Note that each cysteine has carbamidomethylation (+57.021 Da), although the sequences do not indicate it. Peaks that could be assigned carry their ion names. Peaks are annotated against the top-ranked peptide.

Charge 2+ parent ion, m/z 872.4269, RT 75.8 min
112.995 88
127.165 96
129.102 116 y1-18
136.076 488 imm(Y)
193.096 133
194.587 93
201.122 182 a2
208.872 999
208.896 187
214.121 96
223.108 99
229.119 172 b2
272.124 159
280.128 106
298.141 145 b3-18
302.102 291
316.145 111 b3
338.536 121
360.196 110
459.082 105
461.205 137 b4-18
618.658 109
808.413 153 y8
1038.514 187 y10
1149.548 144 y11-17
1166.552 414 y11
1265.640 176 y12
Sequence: EVSYVQTEGFASGELK (strong, 90%)
Modifications: none | Elemental formula: C77H118N18O28 | Mass error: +1.7 ppm | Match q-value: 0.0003 | Organism: Liquorilactobacillus hordei

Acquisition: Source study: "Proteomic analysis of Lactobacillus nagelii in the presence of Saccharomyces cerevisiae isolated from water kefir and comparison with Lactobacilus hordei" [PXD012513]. Sample details: organism: Liquorilactobacillus hordei; strain: TMW 1.1822; material: whole culture cells; treatment: none (single culture); time: 10 hour; medium: water kefir medium. Proteolysis: trypsin. The fragmentation method was HCD, and the measurements were made on Q Exactive HF.